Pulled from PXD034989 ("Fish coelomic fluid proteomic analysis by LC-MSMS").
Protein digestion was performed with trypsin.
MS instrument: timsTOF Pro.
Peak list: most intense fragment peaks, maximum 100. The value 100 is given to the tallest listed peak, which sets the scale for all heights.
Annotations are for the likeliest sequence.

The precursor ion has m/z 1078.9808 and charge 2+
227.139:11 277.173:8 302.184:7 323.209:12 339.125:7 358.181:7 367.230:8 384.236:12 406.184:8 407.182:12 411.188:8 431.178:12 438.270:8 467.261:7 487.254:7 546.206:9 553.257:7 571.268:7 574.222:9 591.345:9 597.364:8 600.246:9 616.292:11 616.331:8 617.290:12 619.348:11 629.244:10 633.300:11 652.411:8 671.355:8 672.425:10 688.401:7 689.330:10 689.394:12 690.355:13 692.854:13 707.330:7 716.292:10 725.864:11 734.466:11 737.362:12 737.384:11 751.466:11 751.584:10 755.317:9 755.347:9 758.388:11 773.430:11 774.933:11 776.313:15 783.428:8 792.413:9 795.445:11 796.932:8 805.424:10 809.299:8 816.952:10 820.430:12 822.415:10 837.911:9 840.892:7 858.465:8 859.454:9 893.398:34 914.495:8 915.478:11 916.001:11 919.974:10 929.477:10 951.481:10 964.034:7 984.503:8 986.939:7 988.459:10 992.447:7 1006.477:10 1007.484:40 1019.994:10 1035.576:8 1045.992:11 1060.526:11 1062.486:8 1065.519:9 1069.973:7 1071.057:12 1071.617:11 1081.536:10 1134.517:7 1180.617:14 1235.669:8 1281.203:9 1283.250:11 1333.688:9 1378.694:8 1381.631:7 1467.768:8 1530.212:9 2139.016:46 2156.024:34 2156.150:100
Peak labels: y4+ at 616.292; y6+ at 893.398; y7+ at 1006.477; b4+ at 431.178; b5+ at 546.206; b7+ at 776.313; y9-NH3++ at 617.290; precursor-H2O++ at 1069.973
Candidate peptides:
  DLDSDMVMMLINYMYFR, probability 90%
Modified residues: none; Formula: C95H145N21O28S4; Theoretical neutral mass: 2155.9451 Da; Precursor mass error: +0.9 ppm; Bonds covered: 6 of 16; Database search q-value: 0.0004; Measured neutral mass: 2155.947 Da; Order not fixed by the main ion series: D1-S4, M6-V7, M8-L10, N12-Y13, M14-R17